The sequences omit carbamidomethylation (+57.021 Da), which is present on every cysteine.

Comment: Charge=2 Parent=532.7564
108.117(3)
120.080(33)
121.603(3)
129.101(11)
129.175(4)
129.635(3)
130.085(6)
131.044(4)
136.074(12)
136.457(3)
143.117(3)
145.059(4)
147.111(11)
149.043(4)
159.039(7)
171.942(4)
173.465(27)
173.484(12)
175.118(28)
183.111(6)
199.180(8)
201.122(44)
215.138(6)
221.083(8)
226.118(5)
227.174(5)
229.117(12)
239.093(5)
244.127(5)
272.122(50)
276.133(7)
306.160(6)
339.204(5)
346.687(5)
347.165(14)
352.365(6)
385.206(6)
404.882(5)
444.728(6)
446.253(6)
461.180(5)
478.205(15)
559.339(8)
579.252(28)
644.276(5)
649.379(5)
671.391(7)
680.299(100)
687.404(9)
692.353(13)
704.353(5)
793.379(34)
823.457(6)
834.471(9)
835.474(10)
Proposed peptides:
#1 (+43.01)-DLLTTMGDR - probable
PTMs: carbamylation on the N-terminus | Chemical formula: C42H73N13O17S | Theoretical neutral mass: 1063.4968 Da | Mass error: +1.3 ppm | Backbone bonds with an ion: 7 of 8 | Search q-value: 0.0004 | Precursor neutral mass: 1063.498 Da | Residues the ladder does not order: G7-D8
Ions assigned:
m/z 131.044: a1+
m/z 159.039: b1+
m/z 175.118: y1+
m/z 199.180: int. LL-CO
m/z 215.138: int. LT
m/z 227.174: int. LL
m/z 244.127: a2+
m/z 272.122: b2+
m/z 347.165: y3+
m/z 385.206: b3+
m/z 444.728: y8-H2O++
m/z 461.180: y4-NH3+
m/z 478.205: y4+
m/z 579.252: y5+
m/z 680.299: y6+
m/z 793.379: y7+

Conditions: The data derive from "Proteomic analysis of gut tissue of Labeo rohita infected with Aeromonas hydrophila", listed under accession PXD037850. In terms of species, the sample is from Labeo rohita. Experimental condition: material: intestine tissue; treatment: vehicle (PBS injection); time: 48 hours post infection. Protease for the digest: trypsin. Acquisition: HCD on Orbitrap Fusion.